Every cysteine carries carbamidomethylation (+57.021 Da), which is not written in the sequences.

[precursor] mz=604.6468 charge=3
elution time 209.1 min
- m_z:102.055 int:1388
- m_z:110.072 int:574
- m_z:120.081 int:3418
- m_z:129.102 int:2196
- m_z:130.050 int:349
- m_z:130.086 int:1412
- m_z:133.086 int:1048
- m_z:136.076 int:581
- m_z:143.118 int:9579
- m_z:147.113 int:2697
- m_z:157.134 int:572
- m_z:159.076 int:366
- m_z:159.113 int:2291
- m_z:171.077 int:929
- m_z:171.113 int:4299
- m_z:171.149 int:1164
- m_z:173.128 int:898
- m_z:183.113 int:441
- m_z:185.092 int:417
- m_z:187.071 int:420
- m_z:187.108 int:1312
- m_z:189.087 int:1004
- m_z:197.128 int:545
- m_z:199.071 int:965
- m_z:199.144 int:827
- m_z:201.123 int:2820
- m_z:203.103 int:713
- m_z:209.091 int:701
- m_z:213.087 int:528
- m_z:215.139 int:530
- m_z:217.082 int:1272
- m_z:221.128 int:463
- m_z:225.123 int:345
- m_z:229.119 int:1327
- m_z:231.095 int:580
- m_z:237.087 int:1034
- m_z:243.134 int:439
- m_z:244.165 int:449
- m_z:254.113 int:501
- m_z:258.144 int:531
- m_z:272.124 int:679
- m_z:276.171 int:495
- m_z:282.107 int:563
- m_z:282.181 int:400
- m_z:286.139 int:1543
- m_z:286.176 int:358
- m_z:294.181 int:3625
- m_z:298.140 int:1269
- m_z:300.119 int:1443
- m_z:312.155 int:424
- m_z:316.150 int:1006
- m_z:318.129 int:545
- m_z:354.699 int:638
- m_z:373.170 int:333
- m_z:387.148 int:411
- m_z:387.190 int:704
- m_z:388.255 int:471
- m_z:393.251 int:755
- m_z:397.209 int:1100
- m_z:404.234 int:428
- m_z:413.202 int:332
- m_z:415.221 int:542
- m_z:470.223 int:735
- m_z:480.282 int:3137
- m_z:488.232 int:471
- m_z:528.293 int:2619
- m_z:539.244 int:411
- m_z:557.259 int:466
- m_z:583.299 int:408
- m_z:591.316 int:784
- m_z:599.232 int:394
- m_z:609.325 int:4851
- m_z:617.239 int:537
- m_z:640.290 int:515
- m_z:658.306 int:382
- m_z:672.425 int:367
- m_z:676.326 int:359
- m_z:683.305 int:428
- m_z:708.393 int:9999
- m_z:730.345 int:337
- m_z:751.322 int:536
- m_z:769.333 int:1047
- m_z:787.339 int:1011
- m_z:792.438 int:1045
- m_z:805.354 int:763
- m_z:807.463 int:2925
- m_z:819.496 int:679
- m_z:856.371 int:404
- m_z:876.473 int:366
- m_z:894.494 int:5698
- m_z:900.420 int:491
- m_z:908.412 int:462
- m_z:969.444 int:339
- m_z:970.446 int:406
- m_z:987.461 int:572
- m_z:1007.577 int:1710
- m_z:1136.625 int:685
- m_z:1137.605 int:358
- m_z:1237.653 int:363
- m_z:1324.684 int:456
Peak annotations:
147.113,y1 +K
294.181,y2 +F
393.251,y3 +V
197.128,y3²⁺
480.282,y4 +S
609.325,y5 +E
708.393,y6 +V
354.699,y6²⁺
807.463,y7 +V
404.234,y7²⁺
894.494,y8 +S
1007.577,y9 +L
1136.625,y10 +E
171.113,b2 +GL
286.139,b3 +D
387.190,b4 +T
488.232,b5 +T
805.354,b8 +STE
129.102,y1-H2O
130.086,y1-NH3
276.171,y2-H2O
591.316,y5-H2O
470.223,b5-H2O
557.259,b6-H2O
658.306,b7-H2O
987.461,b10-H2O
143.118,a2
258.144,a3
159.113,int(SV-CO)
171.077,int(TS-H2O)
171.149,int(VV-CO)
173.128,int(LS-CO)
183.113,int(LS-H2O)
185.092,int(TT-H2O)
187.108,int(SV)
189.087,int(TS)
199.071,int(DT-H2O)
199.144,int(VV)
201.123,int(LS)
203.103,int(TT)
215.139,int(EL-CO)
217.082,int(DT)
225.123,int(EL-H2O)
229.119,int(LD)
243.134,int(EL)
286.176,int(SVV)
298.140,int(VES-H2O)
300.119,int(DTT-H2O)
316.150,int(VES)
318.129,int(DTT)
415.221,int(SVVE)
102.055,imm(E)
120.081,imm(F)
Suggested sequence: GLDTTSTELSVVESVFK
Match confidence: 99%
Molecular formula: C79H130N18O30 | Matched intensity: 77% | Cleavages seen: 14 of 16 | Protein match: Eukaryotic translation initiation factor 6 (EIF6, P56537) | Position in protein: 207-223 | Species: Homo sapiens | Observed mass: 1810.919 Da | Residues whose order the peaks leave open: G1-L2, S6-T7

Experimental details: The specimen is from Homo sapiens. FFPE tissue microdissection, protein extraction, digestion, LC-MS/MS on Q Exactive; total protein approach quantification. Conditions of this sample: material: colorectal tissue, microdissected cells (FFPE); clinical group: cancer. Fragmentation was done with HCD.